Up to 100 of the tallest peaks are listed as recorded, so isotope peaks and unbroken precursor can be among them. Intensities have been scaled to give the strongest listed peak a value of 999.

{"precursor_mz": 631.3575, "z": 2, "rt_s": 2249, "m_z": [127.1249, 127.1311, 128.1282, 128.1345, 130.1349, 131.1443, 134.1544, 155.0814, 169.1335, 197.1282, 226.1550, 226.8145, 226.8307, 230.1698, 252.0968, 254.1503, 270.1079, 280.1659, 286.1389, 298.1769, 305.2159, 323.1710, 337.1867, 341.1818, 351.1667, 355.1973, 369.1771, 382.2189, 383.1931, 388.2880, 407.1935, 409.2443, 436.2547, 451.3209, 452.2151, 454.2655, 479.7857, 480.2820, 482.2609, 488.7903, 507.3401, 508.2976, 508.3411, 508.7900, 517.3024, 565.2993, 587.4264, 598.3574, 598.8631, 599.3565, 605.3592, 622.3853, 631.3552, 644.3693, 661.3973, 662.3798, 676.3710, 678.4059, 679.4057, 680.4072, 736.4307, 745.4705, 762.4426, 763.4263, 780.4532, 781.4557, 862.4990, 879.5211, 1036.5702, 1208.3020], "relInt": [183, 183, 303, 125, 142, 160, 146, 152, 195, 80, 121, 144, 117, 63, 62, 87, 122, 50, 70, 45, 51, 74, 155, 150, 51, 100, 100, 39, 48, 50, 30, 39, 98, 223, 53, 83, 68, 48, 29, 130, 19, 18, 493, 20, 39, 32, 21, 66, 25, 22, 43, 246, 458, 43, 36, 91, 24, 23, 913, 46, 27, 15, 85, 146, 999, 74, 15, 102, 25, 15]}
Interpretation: LDGPVTGNGK[TMTpro] (confidence 0.99)
Modifications: a TMTpro tag on K10 | Formula: C48[13C]7H93N13[15N]2O18 | Error: +0.5 ppm | Share of listed intensity explained: 81% | Cleavages seen: 8 of 9 | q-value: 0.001
Peak assignments: 127.12 reporter ion, 127.13 reporter ion, 128.13 reporter ion, 128.13 reporter ion, 130.13 reporter ion, 131.14 reporter ion, 134.15 reporter ion, 155.08 int GP, 169.13 int PV-CO, 197.13 int PV, 254.15 int GPV, 270.11 int DGP, 280.17 int PVT-H2O, 286.14 b(3), 298.18 int PVT, 305.22 whole tag, 355.20 a(4), 369.18 int DGPV, 382.22 y(5)-NH3^2, 383.19 b(4), 451.32 y(1), 454.27 a(5), 479.79 y(7)-H2O^2, 482.26 b(5), 488.79 y(7)^2, 508.30 y(8)-H2O^2, 508.34 y(2), 508.79 y(8)-NH3^2, 517.30 y(8)^2, 565.30 b(6)-H2O, 605.36 y(3)-NH3, 622.39 y(3), 631.36 parent^2, 661.40 y(4)-H2O, 662.38 y(4)-NH3, 679.41 y(4), 680.41 y(4) iso1, 762.44 y(5)-H2O, 763.43 y(5)-NH3, 780.45 y(5), 781.46 y(5) iso1, 862.50 y(6)-NH3, 879.52 y(6)

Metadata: Digestion of the proteins employed trypsin. Instrument = Orbitrap Fusion Lumos.